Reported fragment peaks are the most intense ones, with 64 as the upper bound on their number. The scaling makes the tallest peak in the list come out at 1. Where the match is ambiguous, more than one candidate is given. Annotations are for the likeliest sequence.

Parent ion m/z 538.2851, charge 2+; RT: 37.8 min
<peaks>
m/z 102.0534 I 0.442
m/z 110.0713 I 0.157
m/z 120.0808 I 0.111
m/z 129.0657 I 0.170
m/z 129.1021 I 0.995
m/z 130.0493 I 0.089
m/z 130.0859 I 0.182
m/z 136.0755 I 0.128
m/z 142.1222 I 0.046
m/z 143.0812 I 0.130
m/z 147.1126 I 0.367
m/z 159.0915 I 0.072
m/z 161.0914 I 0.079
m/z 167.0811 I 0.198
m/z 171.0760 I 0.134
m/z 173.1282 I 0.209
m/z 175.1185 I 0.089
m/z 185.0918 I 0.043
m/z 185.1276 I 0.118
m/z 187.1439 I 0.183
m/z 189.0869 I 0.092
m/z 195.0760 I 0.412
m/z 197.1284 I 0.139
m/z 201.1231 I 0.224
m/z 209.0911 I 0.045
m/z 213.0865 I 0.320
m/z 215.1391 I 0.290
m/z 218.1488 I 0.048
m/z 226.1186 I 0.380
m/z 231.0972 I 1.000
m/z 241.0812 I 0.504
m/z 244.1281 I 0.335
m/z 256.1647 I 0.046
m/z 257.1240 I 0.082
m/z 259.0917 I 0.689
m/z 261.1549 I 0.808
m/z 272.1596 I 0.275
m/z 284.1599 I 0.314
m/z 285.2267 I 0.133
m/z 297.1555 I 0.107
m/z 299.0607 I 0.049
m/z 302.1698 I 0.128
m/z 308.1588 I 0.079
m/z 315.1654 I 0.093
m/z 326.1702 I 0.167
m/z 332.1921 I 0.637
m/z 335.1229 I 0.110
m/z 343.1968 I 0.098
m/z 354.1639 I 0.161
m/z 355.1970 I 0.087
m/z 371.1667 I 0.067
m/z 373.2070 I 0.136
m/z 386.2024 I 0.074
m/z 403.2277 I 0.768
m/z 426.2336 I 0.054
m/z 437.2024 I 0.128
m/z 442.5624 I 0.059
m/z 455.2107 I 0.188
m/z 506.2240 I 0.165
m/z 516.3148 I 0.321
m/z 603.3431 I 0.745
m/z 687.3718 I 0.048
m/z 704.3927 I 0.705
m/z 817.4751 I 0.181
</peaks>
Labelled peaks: 147.1126 y1+; 261.1549 y2+; 332.1921 y3+; 403.2277 y4+; 516.3148 y5+; 603.3431 y6+; 704.3927 y7+; 817.4751 y8+; 259.0917 b2+; 129.1021 y1-H2O+; 130.0859 y1-NH3+; 244.1281 y2-NH3+; 315.1654 y3-NH3+; 386.2024 y4-NH3+; 687.3718 y7-NH3+; 241.0812 b2-H2O+; 354.1639 b3-H2O+; 455.2107 b4-H2O+; 102.0534 a1+; 231.0972 a2+; 143.0812 internal AA; 161.0914 internal TS-CO; 171.0760 internal TS-H2O; 173.1282 internal SL-CO; 185.1276 internal LA; 187.1439 internal LT-CO; 189.0869 internal TS; 197.1284 internal LT-H2O; 201.1231 internal SL; 215.1391 internal LT; 256.1647 internal LAA; 257.1240 internal AAN; 272.1596 internal SLA; 284.1599 internal LTS-H2O; 302.1698 internal LTS; 343.1968 internal SLAA; 373.2070 internal TSLA
Proposed sequence: EELTSLAANK
ID confidence: 99%
Chemical formula: C45H78N12O18; Theoretical neutral mass: 1074.5557 Da; Precursor error: -0.1 ppm; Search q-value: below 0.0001; Neutral mass: 1074.556 Da

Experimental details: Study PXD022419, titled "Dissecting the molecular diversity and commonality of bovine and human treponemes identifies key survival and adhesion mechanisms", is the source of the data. Recorded for this sample: material: cell pellet. Proteins were digested with trypsin. Analysis was carried out on Q Exactive.